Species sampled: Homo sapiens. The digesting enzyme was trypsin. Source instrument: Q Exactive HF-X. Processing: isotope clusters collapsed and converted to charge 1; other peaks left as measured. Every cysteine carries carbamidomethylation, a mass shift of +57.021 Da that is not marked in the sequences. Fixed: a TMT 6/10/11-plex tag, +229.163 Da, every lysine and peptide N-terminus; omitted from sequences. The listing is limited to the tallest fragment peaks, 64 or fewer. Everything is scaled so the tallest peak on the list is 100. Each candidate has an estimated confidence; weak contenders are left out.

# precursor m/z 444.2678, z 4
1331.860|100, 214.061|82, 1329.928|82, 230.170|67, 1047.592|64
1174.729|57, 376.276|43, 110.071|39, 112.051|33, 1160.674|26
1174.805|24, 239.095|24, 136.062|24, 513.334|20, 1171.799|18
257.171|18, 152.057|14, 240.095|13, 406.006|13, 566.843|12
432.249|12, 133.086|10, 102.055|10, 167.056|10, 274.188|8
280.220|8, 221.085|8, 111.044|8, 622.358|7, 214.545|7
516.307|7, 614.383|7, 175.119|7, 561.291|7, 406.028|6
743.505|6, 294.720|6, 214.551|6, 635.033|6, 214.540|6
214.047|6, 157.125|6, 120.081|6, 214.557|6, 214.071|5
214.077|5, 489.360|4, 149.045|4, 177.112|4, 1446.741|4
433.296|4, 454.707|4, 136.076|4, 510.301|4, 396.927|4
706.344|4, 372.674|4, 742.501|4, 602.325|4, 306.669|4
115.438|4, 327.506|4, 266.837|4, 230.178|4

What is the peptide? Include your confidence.
MAEEKLTHK (0.99)

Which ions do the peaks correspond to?
- 102.055: Imm-E
- 110.071: Imm-H
- 230.170: cleaved tag
- 257.171: y2++
- 376.276: y1
- 432.249: b2
- 513.334: y2
- 561.291: b3
- 614.383: y3
- 622.358: b7-H2O++
- 1047.592: b5
- 1160.674: b6

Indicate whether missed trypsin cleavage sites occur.
1 in total, after K5.

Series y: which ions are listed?
y1, y2 and y3.

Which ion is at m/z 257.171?
Peak at m/z 257.171, assigned y2++: the last 2 residues (HK), charge 2+.

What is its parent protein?
Stathmin (STMN1, P16949), residues 96 to 104.